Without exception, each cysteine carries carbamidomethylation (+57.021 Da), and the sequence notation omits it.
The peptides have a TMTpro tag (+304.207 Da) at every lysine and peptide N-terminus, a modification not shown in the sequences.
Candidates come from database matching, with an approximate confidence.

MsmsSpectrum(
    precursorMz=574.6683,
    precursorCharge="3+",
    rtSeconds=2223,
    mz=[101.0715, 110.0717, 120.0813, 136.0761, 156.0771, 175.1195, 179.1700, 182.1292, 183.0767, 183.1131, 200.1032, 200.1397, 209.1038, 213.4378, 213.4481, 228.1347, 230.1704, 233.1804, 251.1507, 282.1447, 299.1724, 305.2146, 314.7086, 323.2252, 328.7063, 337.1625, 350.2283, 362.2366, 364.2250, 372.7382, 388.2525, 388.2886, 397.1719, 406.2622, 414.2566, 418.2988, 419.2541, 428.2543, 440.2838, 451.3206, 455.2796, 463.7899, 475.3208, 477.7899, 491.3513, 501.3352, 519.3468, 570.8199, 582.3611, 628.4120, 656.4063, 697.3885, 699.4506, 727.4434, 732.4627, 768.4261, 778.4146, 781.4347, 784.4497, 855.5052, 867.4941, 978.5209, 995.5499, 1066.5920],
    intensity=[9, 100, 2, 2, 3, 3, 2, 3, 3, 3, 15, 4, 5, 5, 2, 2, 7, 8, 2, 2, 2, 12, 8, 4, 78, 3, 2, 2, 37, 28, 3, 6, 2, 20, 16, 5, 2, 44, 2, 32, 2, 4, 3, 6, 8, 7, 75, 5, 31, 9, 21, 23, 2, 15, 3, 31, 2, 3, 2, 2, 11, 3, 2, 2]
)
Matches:
  TLHAQVADMK [99%]
Calculated monoisotopic mass: 1720.9791 Da | Intensity explained: 81% | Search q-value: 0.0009 | Species: Homo sapiens | Neutral mass: 1720.983 Da
Fragment ions: 101.07 -> imm Q, 110.07 -> imm H, 200.10 -> int AQ, 200.14 -> int QV-CO, 209.10 -> int HA, 228.13 -> int QV, 251.15 -> int LH, 299.17 -> int AQV, 305.21 -> whole tag, 328.71 -> b3^2+, 337.16 -> int HAQ, 364.23 -> b4^2+, 406.26 -> b1, 419.25 -> b5-H2O^2+, 428.25 -> b5^2+, 451.32 -> y1, 477.79 -> b6^2+, 491.35 -> a2, 501.34 -> b2-H2O, 519.35 -> b2, 570.82 -> b8^2+, 582.36 -> y2, 628.41 -> a3, 656.41 -> b3, 697.39 -> y3, 699.45 -> a4, 727.44 -> b4, 768.43 -> y4, 855.51 -> b5, 867.49 -> y5, 978.52 -> y6-NH3, 995.55 -> y6, 1066.59 -> y7

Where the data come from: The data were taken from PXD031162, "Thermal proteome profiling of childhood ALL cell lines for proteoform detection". The specimen is from Homo sapiens. Experimental condition: material: cells; health: childhood B cell precursor acute lymphoblastic leukemia; extract: soluble protein after heat treatment; fraction: 55. Digestion: trypsin. Fragmentation: HCD; instrument: Q Exactive HF.